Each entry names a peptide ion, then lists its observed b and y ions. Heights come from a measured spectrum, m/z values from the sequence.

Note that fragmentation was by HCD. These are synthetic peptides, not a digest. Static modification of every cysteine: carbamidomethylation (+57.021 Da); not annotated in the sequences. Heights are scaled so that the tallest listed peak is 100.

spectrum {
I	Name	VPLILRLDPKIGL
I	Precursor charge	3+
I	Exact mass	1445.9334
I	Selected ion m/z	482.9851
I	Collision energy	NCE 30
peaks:
* m/z 132.102: 5 = y1
* m/z 189.123: 10 = y2
* m/z 197.128: 12 = b2
* m/z 302.207: 10 = y3
* m/z 430.302: 3 = y4
* m/z 512.829: 20 = y9++
* m/z 527.355: 100 = y5
* m/z 569.371: 78 = y10++
* m/z 625.913: 73 = y11++
* m/z 642.382: 5 = y6
* m/z 674.440: 50 = y12++
* m/z 692.482: 10 = b6
* m/z 755.466: 3 = y7
}

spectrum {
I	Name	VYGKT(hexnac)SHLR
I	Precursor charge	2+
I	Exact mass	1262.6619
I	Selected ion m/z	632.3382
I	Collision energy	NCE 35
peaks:
* m/z 175.119: 32 = y1
* m/z 263.139: 22 = b2
* m/z 425.262: 19 = y3
* m/z 512.294: 33 = y4
* m/z 816.421: 24 = y5
* m/z 1001.537: 100 = y7
}

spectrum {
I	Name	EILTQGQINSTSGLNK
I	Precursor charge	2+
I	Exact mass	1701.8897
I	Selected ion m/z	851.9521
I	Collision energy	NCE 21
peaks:
* m/z 147.113: 7 = y1
* m/z 243.134: 39 = b2
* m/z 261.156: 29 = y2
* m/z 356.218: 29 = b3
* m/z 374.240: 5 = y3
* m/z 431.261: 17 = y4
* m/z 457.266: 20 = b4
* m/z 518.293: 23 = y5
* m/z 585.324: 20 = b5
* m/z 619.341: 13 = y6
* m/z 623.823: 17 = y12++
* m/z 642.346: 10 = b6
* m/z 674.347: 74 = y13++
* m/z 706.373: 21 = y7
* m/z 730.889: 90 = y14++
* m/z 770.404: 14 = b7
* m/z 787.431: 3 = y15++
* m/z 820.416: 67 = y8
* m/z 883.488: 22 = b8
* m/z 933.500: 40 = y9
* m/z 997.531: 7 = b9
* m/z 1061.559: 17 = y10
* m/z 1084.563: 4 = b10
* m/z 1118.580: 100 = y11
* m/z 1185.611: 4 = b11
* m/z 1246.639: 38 = y12
* m/z 1272.643: 3 = b12
* m/z 1329.664: 2 = b13
* m/z 1347.686: 39 = y13
* m/z 1442.749: 8 = b14
* m/z 1460.770: 9 = y14
* m/z 1556.792: 4 = b15
}

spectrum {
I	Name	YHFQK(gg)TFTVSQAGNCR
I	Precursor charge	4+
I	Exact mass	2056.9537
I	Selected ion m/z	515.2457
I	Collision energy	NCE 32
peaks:
* m/z 175.119: 11 = y1
* m/z 225.100: 3 = y3++
* m/z 289.129: 4 = y5++
* m/z 301.130: 34 = b2
* m/z 335.150: 8 = y2
* m/z 353.158: 2 = y6++
* m/z 448.198: 11 = b3
* m/z 449.193: 25 = y3
* m/z 460.225: 3 = b6++
* m/z 496.733: 6 = y9++
* m/z 506.214: 100 = y4
* m/z 533.759: 6 = b7++
* m/z 575.278: 13 = b14+++
* m/z 576.257: 11 = b4
* m/z 577.251: 81 = y5
* m/z 584.283: 12 = b8++
* m/z 633.817: 7 = b9++
* m/z 677.333: 6 = b10++
* m/z 705.310: 9 = y6
* m/z 792.342: 8 = y7
* m/z 818.394: 6 = b5
* m/z 919.442: 4 = b6
* m/z 992.458: 4 = y9
* m/z 1167.558: 3 = b8
}

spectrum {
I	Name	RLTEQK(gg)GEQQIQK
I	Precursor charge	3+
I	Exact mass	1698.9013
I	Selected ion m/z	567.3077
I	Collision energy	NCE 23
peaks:
* m/z 147.113: 41 = y1
* m/z 275.171: 24 = y2
* m/z 388.255: 17 = y3
* m/z 435.743: 69 = b6++
* m/z 464.254: 12 = b7++
* m/z 500.283: 19 = b4
* m/z 528.775: 27 = b8++
* m/z 536.791: 26 = y8++
* m/z 592.805: 13 = b9++
* m/z 628.341: 51 = b5
* m/z 644.373: 30 = y5
* m/z 656.834: 24 = b10++
* m/z 713.376: 51 = b11++
* m/z 773.415: 21 = y6
* m/z 777.405: 100 = b12++
* m/z 830.437: 89 = y7
}

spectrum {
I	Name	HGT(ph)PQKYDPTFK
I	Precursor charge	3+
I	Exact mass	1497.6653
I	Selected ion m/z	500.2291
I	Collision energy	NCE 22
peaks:
* m/z 147.113: 9 = y1
* m/z 195.088: 4 = b2
* m/z 294.181: 5 = y2
* m/z 365.158: 3 = b6++
* m/z 376.102: 25 = b3
* m/z 446.689: 4 = b7++
* m/z 449.737: 9 = y7++
* m/z 492.282: 66 = y4
* m/z 504.203: 100 = b8++
* m/z 562.293: 45 = y9++
* m/z 601.213: 21 = b5
* m/z 603.253: 13 = b10++
* m/z 607.309: 4 = y5
* m/z 652.800: 14 = y10++
* m/z 676.787: 9 = b11++
* m/z 729.308: 3 = b6
* m/z 770.372: 22 = y6
* m/z 898.467: 5 = y7
}

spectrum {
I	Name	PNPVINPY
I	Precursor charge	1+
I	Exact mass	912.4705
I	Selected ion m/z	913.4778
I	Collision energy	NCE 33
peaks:
* m/z 212.103: 100 = b2
* m/z 279.134: 34 = y2
* m/z 309.156: 40 = b3
* m/z 393.177: 13 = y3
* m/z 408.224: 85 = b4
* m/z 506.261: 2 = y4
* m/z 521.308: 33 = b5
* m/z 635.351: 24 = b6
* m/z 702.382: 14 = y6
* m/z 732.404: 2 = b7
}